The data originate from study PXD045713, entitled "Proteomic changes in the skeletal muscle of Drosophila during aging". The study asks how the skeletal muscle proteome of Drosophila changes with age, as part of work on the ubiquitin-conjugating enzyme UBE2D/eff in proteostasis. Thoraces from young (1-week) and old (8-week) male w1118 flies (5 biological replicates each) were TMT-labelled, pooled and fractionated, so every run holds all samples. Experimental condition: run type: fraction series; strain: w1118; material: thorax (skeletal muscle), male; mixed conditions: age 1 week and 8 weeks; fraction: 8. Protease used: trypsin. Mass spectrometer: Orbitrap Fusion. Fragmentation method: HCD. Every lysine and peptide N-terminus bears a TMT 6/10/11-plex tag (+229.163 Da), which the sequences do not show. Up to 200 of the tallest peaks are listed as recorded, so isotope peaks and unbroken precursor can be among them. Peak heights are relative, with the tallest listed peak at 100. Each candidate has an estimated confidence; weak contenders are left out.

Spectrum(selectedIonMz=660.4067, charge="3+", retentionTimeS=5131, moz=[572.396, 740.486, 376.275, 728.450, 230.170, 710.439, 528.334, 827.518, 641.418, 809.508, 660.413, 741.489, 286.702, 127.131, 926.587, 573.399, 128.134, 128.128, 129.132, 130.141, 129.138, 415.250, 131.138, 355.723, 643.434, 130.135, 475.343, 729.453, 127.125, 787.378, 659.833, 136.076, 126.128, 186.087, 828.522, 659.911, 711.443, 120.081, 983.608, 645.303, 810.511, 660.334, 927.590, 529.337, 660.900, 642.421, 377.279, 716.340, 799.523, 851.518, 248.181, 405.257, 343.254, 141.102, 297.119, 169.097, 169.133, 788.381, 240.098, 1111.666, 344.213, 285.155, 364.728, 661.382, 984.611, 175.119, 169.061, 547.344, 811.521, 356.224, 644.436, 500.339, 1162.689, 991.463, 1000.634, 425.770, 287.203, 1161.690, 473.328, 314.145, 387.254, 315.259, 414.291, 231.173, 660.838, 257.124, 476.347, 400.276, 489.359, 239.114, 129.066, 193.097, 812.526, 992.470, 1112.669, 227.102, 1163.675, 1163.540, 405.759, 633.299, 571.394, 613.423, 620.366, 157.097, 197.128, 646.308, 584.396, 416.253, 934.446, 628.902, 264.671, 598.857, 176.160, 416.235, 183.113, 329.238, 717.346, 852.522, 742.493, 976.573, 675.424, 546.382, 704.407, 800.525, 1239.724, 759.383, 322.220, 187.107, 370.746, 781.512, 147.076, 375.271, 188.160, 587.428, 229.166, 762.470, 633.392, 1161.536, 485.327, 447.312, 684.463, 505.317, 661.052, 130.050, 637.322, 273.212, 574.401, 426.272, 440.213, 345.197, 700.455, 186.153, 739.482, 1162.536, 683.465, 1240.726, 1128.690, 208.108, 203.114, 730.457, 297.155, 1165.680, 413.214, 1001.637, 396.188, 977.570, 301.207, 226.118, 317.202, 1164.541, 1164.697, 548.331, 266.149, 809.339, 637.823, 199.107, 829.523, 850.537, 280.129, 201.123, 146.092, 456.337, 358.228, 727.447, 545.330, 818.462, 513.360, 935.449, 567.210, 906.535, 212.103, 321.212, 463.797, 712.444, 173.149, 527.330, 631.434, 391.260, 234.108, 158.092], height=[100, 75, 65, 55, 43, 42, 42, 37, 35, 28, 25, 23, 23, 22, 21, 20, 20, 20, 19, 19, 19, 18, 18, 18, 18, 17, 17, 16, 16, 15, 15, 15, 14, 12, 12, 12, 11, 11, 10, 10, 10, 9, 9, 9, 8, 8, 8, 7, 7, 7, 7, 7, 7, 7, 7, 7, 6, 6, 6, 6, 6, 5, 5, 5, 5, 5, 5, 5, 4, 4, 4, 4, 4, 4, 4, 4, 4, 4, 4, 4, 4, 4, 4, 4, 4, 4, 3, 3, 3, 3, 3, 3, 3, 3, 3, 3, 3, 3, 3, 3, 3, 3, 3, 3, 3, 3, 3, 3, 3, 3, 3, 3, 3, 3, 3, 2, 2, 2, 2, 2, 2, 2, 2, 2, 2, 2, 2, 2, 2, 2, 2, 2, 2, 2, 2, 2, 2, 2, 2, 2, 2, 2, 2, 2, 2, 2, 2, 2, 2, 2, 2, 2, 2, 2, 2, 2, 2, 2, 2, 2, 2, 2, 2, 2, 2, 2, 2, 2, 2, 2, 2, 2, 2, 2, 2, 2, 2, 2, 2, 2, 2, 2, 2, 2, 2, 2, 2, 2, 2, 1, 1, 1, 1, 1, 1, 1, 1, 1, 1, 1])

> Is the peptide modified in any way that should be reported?
None to report.

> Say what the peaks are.
376.275,y1
475.343,y2
572.396,y3
286.702,y3 2+
643.434,y4
322.220,y4 2+
740.486,y5
370.746,y5 2+
344.213,b1
415.250,b2
528.334,b3
641.418,b4
728.450,b5
827.518,b6
926.587,b7
983.608,b8
1111.666,b9
1239.724,b10
851.518,y6-NH3
710.439,b5-H2O
809.508,b6-H2O
387.254,a2
500.339,a3
613.423,a4
700.455,a5
799.523,a6
141.102,int(PA-CO)
157.097,int(VG)
158.092,int(GQ-CO)
169.097,int(PA)
169.133,int(PV-CO)
183.113,int(IS-H2O)
186.087,int(GQ)
187.107,int(SV)
197.128,int(PV)
201.123,int(IS)
226.118,int(QP)
257.124,int(QQ)
266.149,int(PAP)
285.155,int(VGQ)
297.155,int(QPA)
314.145,int(GQQ)
413.214,int(VGQQ)
230.170,tag ion
126.128,tag reporter
127.125,tag reporter
127.131,tag reporter
128.128,tag reporter
128.134,tag reporter
129.132,tag reporter
129.138,tag reporter
130.135,tag reporter
130.141,tag reporter
131.138,tag reporter
231.173,tag ion isotope
287.203,y3 2+ isotope
377.279,y1 isotope
416.253,b2 isotope
476.347,y2 isotope
529.337,b3 isotope
573.399,y3 isotope
574.401,y3 2nd isotope
642.421,b4 isotope
644.436,y4 isotope
711.443,b5-H2O isotope
712.444,b5-H2O 2nd isotope
729.453,b5 isotope
730.457,b5 2nd isotope
741.489,y5 isotope
742.493,y5 2nd isotope
800.525,a6 isotope
810.511,b6-H2O isotope
811.521,b6-H2O 2nd isotope
812.526,b6-H2O 3rd isotope
828.522,b6 isotope
829.523,b6 2nd isotope
852.522,y6-NH3 isotope
927.590,b7 isotope
984.611,b8 isotope
1112.669,b9 isotope
1240.726,b10 isotope

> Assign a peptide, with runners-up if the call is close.
* NALISVVGQQPAPVK - 0.99

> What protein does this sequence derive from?
Negative elongation factor A (Nelf-A, Q86NP2), residues 150 to 164.

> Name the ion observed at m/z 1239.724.
The m/z 1239.724 peak is b10, meaning the first 10 residues (NALISVVGQQ), charge 1+.